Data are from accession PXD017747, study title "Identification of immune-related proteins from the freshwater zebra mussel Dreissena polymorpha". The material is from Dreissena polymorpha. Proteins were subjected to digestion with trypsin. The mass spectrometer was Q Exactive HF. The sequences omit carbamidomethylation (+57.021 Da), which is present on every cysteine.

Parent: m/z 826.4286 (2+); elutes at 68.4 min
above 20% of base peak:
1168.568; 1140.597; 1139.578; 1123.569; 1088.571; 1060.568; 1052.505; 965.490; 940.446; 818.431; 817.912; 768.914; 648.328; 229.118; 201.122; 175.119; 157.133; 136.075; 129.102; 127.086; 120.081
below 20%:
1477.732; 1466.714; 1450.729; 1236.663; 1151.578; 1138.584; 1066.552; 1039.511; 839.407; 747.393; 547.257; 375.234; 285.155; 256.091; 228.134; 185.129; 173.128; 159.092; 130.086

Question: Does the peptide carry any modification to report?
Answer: No modification to report.

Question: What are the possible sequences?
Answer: DLVREVTGFAPYER
Estimated probability: 99%

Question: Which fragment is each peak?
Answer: Imm-F (120.081); Imm-Y (136.075); y1 (175.119); a2 (201.122); b2 (229.118); y4-NH3 (547.257); y13^2 (768.914); precursor-NH3^2 (817.912); y7 (839.407); y8 (940.446); y9 (1039.511); b10 (1088.571); y10 (1168.568); b13 (1477.732)

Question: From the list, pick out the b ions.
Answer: b2, b10 and b13.

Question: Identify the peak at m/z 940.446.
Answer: The signal at m/z 940.446 corresponds to y8, namely the last 8 residues (TGFAPYER), charge 1+.

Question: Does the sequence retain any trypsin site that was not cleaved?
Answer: 1, after R4.